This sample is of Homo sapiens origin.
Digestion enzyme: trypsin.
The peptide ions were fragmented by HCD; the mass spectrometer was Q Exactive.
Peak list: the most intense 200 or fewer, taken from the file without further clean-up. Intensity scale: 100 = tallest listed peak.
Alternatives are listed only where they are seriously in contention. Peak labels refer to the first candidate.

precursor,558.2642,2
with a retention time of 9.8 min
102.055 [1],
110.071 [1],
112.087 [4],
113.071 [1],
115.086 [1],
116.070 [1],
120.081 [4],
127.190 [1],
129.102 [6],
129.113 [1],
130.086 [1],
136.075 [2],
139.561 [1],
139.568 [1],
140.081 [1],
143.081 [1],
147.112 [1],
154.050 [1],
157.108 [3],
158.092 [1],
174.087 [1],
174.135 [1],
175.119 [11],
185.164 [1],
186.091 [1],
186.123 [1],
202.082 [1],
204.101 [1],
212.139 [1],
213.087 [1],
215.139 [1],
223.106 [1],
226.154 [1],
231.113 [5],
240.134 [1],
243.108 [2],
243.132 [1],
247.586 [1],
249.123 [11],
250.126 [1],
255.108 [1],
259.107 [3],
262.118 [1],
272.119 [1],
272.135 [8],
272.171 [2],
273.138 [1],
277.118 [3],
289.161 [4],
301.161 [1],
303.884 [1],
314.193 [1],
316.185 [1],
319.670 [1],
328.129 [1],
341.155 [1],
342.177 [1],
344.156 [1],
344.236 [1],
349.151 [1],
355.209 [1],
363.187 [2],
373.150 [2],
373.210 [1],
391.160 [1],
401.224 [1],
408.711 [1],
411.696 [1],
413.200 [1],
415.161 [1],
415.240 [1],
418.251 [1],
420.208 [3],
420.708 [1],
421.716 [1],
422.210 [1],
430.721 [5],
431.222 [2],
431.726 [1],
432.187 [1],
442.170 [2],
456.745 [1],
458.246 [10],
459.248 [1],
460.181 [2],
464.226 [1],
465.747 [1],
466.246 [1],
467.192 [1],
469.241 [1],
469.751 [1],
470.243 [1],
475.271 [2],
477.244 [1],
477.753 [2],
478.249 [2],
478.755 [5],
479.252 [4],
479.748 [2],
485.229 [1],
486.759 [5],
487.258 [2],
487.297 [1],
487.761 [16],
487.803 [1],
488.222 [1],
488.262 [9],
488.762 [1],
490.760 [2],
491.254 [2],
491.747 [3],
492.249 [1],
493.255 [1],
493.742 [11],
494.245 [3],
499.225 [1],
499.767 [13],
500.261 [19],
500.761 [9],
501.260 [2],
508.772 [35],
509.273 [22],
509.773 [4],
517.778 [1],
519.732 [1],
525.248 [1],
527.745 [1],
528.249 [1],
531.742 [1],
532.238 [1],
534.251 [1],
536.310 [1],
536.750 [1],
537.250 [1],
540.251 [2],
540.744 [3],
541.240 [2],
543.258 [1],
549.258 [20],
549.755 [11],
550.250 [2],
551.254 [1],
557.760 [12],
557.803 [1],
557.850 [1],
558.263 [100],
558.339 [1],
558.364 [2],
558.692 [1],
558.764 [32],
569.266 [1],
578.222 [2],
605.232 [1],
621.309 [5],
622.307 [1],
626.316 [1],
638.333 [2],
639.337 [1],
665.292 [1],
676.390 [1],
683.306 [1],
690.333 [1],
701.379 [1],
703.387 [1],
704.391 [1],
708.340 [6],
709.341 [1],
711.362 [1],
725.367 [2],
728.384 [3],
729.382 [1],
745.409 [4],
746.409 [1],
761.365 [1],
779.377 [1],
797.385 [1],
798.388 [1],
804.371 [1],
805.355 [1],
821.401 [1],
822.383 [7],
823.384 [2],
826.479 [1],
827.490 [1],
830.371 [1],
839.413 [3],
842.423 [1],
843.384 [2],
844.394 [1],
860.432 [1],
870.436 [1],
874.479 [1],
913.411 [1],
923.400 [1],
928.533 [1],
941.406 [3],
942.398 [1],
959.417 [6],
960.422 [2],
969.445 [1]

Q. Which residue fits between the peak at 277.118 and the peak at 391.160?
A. The peaks are 114.042 apart, matching asparagine (N) with residue mass 114.043.

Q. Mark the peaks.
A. 558.263 -> prec++ | 549.258 -> prec-H2O++ | 249.123 -> a2 | 493.742 -> y8++ | 175.119 -> y1 | 549.755 -> prec-H2O++ iso1 | 458.246 -> y4-NH3 | 822.383 -> y7-NH3 | 708.340 -> y6-NH3 | 621.309 -> y5-NH3 | 112.087 -> imm R-NH3 | 120.081 -> imm F | 420.208 -> y7++ | 494.245 -> y8++ iso1 | 941.406 -> b8 | 277.118 -> b2 | 157.108 -> y1-H2O | 839.413 -> y7 | 259.107 -> b2-H2O | 475.271 -> y4 | 725.367 -> y6 | 373.150 -> b3-H2O | 460.181 -> b4-H2O | 136.075 -> imm Y | 638.333 -> y5 | 363.187 -> y6++ | 823.384 -> y7-NH3 iso1 | 391.160 -> b3 | 709.341 -> y6-NH3 iso1 | 420.708 -> y7++ iso1 | 102.055 -> a1 | 401.224 -> y3-NH3 | 411.696 -> y7-NH3++ | 622.307 -> y5-NH3 iso1 | 319.670 -> y5++ | 459.248 -> y4-NH3 iso1 | 821.401 -> y7-H2O | 349.151 -> int(FNS) | 158.092 -> y1-NH3 | 485.229 -> y8-NH3++ | 301.161 -> int(GSR) | 250.126 -> a2 iso1 | 314.193 -> y2-NH3 | 923.400 -> b8-H2O | 639.337 -> y5 iso1 | 129.113 -> imm R | 418.251 -> y3 | 969.445 -> y8-NH3 | 913.411 -> a8 | 464.226 -> int(YGSR)

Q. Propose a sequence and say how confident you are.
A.
1. EFNSYGSRR (confident, 99%)

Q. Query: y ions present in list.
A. y1, y3, y4, y5, y6, y7 and y8.